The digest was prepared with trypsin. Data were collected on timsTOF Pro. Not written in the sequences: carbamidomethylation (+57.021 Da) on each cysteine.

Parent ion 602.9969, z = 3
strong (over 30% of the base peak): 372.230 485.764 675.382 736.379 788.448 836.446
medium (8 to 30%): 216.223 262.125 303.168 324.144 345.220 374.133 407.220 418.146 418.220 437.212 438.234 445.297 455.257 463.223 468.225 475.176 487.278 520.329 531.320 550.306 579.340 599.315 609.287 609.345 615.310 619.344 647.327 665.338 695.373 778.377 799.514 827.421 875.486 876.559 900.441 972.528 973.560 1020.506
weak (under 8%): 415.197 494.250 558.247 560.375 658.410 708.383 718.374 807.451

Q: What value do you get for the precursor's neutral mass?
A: 1805.969 Da [(m/z − 1.00728) × 3].

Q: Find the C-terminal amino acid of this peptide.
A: R, arginine.

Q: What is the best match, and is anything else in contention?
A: {"HWILDAVPSIGSSVAVR": 0.99}

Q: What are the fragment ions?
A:
324.144  b_2
345.220  y_3
418.220  b_7^2
531.320  y_5
550.306  b_4
647.327  b_5-H2O
665.338  b_5
675.382  y_7
718.374  b_6-H2O
736.379  b_6
788.448  y_8
875.486  y_9
972.528  y_10

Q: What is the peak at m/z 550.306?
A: The peak at m/z 550.306 is b_4: the first 4 residues (HWIL), charge 1+.